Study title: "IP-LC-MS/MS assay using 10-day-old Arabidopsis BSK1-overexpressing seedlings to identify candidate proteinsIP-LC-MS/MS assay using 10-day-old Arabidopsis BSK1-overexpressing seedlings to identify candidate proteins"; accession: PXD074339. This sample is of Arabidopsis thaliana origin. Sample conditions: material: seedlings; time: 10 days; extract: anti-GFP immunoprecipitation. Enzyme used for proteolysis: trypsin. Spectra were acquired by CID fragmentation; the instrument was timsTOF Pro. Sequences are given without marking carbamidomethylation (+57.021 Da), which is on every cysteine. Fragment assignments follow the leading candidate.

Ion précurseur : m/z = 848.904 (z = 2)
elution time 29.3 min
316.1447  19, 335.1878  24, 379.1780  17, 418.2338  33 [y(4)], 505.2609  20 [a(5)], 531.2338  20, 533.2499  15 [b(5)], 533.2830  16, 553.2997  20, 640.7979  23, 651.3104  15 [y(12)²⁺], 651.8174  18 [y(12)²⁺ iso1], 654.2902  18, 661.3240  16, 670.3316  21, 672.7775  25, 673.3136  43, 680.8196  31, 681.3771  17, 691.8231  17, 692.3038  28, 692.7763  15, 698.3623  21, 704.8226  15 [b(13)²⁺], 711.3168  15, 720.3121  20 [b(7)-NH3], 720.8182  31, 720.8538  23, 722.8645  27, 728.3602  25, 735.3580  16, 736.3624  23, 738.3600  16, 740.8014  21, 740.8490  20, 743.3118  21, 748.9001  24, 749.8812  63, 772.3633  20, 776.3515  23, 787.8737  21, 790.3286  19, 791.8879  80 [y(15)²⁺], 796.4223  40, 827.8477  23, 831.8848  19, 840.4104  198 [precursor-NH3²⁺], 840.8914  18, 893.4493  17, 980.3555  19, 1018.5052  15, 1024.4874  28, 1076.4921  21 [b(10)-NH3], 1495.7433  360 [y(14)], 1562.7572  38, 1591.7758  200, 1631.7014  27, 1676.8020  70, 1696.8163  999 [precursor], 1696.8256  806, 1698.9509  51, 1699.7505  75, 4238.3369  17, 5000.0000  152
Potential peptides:
#1 NSPPHGFNELADEAAK: 0.90
Modifications: none
Monoisotopic mass: 1695.7853 Da
Share of listed intensity explained: 43%
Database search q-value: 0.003
Measured neutral mass: 1695.793 Da
Residues whose order the peaks leave open: G6-D12, A14-K16